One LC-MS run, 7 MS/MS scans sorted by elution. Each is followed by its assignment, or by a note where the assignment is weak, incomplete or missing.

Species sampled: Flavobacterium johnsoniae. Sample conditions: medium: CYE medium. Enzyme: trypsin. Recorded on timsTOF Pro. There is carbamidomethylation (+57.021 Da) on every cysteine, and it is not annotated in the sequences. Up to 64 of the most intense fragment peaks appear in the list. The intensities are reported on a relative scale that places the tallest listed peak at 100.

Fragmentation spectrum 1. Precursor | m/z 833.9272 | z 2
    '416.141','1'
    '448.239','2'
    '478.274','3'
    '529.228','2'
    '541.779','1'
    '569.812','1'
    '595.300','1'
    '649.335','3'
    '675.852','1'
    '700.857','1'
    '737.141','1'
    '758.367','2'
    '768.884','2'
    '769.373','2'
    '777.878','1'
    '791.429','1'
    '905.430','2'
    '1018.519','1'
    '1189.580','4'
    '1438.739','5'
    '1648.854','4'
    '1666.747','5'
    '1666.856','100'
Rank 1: IDANDKTFIGNPHPK (0.90)
Ion assignments:
y4	478.274
b5	529.228
y10²⁺	569.812
b11²⁺	595.300
y6	649.335
y12-NH3²⁺	675.852
b7	758.367
y14-NH3²⁺	768.884
b8	905.430
b9	1018.519
b11	1189.580
y13	1438.739
prec	1666.856

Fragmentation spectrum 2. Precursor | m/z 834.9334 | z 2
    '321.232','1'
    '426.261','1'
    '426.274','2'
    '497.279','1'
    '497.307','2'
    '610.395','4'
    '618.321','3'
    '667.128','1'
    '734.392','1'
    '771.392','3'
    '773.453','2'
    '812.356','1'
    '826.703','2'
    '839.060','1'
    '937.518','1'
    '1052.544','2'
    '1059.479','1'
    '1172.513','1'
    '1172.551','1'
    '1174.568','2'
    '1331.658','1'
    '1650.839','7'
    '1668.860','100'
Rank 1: KPISAIYYDGEKER (0.90)
Ion assignments:
b3-H2O	321.232
b4	426.274
b5	497.307
b6	610.395
y5	618.321
b7	773.453
y8	1059.479
y9	1172.551
prec	1668.860

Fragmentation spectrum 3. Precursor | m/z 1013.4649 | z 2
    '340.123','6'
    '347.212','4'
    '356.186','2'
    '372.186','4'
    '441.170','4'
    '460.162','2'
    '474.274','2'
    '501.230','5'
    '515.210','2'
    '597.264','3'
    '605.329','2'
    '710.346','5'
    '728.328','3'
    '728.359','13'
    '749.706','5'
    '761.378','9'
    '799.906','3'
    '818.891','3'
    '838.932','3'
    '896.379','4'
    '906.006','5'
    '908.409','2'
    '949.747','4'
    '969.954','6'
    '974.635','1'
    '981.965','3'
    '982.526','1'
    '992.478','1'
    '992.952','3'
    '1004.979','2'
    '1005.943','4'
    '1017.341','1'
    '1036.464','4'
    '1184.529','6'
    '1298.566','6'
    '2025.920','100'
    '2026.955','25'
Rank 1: SLQGDGGIDFQM(+15.99)TDAQAQK (0.90)
Ion assignments:
y4	474.274
b5	501.230
b7-H2O	597.264
b8-H2O	710.346
b8	728.359
y7	761.378
y8	908.409
y18²⁺	969.954
y9	1036.464
y11	1298.566
prec	2025.920

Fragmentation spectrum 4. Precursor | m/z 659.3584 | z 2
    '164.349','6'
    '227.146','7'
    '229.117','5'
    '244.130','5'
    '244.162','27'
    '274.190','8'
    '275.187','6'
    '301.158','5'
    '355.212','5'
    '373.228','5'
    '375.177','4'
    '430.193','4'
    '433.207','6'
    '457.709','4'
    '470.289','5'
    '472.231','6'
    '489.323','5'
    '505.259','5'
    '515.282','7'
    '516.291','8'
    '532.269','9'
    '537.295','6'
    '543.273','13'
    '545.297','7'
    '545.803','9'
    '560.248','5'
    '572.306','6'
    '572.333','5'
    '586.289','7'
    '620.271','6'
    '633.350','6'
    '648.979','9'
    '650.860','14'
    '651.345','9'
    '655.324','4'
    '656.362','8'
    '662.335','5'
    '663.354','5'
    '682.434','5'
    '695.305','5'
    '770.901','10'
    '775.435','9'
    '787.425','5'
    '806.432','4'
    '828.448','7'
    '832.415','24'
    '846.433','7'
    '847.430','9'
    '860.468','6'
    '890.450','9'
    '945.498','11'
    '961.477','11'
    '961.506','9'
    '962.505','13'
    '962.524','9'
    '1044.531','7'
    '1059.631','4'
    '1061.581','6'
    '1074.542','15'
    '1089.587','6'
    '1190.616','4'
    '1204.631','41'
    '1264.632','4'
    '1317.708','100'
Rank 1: IDKADLFGVDPK (0.99)
Ion assignments:
b2	229.117
y2	244.162
internal DKAD	430.193
internal DLFG	433.207
y5	515.282
b5	543.273
y10²⁺	545.297
y10²⁺ iso1	545.803
b6	656.362
y7	775.435
b8	860.468
y8	890.450
y9	961.506
b10	1074.542
y10	1089.587
y11	1204.631
prec	1317.708

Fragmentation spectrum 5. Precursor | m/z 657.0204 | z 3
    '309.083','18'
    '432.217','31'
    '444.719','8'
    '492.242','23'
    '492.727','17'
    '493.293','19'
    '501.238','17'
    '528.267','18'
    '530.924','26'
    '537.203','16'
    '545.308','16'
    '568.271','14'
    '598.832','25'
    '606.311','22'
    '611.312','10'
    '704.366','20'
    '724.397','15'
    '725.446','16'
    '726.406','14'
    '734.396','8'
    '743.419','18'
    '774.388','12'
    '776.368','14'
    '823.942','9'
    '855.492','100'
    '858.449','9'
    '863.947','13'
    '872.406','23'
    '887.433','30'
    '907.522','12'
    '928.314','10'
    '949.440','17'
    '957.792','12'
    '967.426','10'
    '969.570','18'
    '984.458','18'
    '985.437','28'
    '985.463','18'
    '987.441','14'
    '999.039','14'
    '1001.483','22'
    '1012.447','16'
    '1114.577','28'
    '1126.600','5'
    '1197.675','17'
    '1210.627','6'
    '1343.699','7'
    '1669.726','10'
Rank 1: NKADVTLIINNNNIQER (0.90)
Ion assignments:
y3	432.217
y8-H2O²⁺	492.242
y8-NH3²⁺	492.727
y8²⁺	501.238
y4	545.308
b11²⁺	598.832
b6-H2O	611.312
b13-NH3²⁺	704.366
b7-H2O	724.397
b8	855.492
y15²⁺	863.947
y7	887.433
y8-NH3	984.458
y8-NH3 iso1	985.463
y8	1001.483
y9	1114.577
y10-NH3	1210.627

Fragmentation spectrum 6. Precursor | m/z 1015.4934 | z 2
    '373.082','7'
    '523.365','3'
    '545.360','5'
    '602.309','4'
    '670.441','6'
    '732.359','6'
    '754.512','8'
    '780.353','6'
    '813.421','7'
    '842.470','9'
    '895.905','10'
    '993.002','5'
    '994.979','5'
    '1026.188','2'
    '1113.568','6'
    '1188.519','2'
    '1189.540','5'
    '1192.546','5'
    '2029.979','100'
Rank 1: KLAPIFGDYPFNFKDEE (0.60) or another sequence or form (0.40)
Ion assignments:
b5	523.365
b6	670.441
b8	842.470
y9	1188.519
prec	2029.979

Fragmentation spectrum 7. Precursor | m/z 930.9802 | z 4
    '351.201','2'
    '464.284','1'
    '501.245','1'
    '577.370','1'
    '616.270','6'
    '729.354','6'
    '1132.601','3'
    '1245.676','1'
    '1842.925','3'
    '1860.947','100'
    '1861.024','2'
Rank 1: LYKDVLTFGQNLSFAYINKNGIGVGNQYNNSLR (0.60) or another sequence or form (0.40)
Ion assignments:
b16-H2O	1842.925
b16	1860.947